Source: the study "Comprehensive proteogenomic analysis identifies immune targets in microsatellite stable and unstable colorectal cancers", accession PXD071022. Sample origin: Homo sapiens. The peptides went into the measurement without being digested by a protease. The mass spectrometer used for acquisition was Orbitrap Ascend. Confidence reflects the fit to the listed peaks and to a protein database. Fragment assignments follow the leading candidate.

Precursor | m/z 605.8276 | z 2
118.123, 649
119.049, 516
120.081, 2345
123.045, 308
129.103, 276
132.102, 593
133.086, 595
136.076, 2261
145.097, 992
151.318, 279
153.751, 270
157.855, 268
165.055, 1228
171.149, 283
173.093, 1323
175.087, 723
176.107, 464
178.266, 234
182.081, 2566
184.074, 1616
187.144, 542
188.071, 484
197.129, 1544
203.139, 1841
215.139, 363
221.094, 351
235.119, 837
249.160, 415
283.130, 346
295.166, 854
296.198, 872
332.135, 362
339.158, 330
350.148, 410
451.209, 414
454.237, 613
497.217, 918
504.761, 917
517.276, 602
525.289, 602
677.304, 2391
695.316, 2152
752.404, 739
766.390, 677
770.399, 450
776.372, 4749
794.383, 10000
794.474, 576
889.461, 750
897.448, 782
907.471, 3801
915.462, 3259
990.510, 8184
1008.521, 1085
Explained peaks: 132.102 (y1 +L) | 203.139 (y2 +A) | 235.119 (b2 +HP) | 350.148 (b3 +D) | 497.217 (b4 +F) | 695.316 (b6 +PT) | 794.383 (b7 +V) | 907.471 (b8 +L) | 454.237 (b8²⁺) | 1008.521 (b9 +T) | 504.761 (b9²⁺) | 332.135 (b3-H2O) | 677.304 (b6-H2O) | 339.158 (b6-H2O²⁺) | 776.372 (b7-H2O) | 889.461 (b8-H2O) | 990.510 (b9-H2O) | 766.390 (a7) | 145.097 (int TA-CO) | 173.093 (int TA) | 187.144 (int LT-CO) | 197.129 (int LT-H2O) | 215.139 (int LT) | 120.081 (Imm-F)
Top candidate: HPDFPTVLTAL
Probability correct: 99%
Mods: none
Chemical formula: C57H87N13O16
Mass error: +1.1 ppm
Matched intensity: 67%
Bond coverage: 8 of 10
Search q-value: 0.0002
Protein's organism: Homo sapiens